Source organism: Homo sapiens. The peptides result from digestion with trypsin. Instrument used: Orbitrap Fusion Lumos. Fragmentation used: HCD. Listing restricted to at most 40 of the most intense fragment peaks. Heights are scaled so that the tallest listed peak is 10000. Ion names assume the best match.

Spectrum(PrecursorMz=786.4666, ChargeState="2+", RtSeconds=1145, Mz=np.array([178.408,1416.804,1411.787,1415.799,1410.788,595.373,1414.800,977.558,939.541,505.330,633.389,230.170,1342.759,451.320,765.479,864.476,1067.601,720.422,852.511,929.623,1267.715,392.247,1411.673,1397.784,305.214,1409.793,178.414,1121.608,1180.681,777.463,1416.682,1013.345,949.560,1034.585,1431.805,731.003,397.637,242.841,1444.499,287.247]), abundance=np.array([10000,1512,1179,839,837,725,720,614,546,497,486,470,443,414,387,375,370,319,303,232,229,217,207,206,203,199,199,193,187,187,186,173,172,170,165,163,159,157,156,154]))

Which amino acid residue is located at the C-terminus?
K = lysine.

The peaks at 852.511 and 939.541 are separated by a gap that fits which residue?
That is a gap of 87.030, so it matches serine (S) (residue mass 87.032).

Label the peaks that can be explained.
y1	451.320
y3	595.373
y5	765.479
y6	852.511
y7	939.541
y8	1067.601
y9	1180.681
b1	392.247
b2	505.330
b3	633.389
b4	720.422
b6	864.476
b7	977.558
b8	1034.585
b9	1121.608
a7	949.560
precursor-18^2	777.463
whole tag	305.214

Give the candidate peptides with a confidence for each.
(tmtpro)-SLQSSGIGSK(tmtpro) (confidence 99%)

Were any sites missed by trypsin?
It has none.

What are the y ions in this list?
y1, y3, y5, y6, y7, y8 and y9.

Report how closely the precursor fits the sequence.
Error +0.7 ppm vs. calculated m/z 786.4661.

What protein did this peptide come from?
Stalled ribosome sensor GCN1 (GCN1, Q92616), residues 92 to 101.